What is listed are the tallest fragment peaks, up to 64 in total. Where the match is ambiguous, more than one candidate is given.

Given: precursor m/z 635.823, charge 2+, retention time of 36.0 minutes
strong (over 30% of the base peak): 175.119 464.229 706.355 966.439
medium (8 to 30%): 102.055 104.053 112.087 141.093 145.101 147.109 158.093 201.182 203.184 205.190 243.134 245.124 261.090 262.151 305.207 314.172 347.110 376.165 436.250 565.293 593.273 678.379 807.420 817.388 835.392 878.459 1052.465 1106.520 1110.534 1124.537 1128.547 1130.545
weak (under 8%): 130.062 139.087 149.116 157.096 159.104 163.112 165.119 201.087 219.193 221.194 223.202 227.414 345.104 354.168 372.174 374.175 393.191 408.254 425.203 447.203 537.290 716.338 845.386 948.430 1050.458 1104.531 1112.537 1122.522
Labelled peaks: {"imm(E)": 102.055, "imm(M)": 104.053, "imm(R-NH3)": 112.087, "y1-NH3": 158.093, "y1": 175.119, "internal EA": 201.087, "internal EL": 243.134, "y2-NH3": 245.124, "y2": 262.151, "internal LEA": 314.172, "internal ELE-H2O": 354.168, "internal ELE": 372.174, "y3-NH3": 376.165, "y3": 393.191, "a1": 408.254, "b1": 436.250, "y4-NH3": 447.203, "y4": 464.229, "b2": 565.293, "y5": 593.273, "b3": 678.379, "y6": 706.355, "b4": 807.420, "y7-H2O": 817.388, "y7": 835.392, "b5": 878.459}
Assignment: (+304.21)-MELEAMSR
ID confidence: 0.99
Alternative assignments: none close
PTMs: an iTRAQ 8-plex tag on the N-terminus; Monoisotopic mass: 1269.6364 Da; Matched intensity: 51%; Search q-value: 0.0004; Organism: Capra hircus; Observed mass: 1269.631 Da

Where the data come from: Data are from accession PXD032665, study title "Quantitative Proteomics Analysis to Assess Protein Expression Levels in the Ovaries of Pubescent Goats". Sample source (organism): Capra hircus. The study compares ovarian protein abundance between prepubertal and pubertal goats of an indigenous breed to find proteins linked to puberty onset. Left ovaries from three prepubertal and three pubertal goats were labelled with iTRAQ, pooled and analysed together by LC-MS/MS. Conditions of this sample: strain: Anhui white goat; material: ovary; itraq mix: prepubertal and pubertal ovaries. The digesting enzyme was trypsin. The spectra were recorded on Q Exactive HF.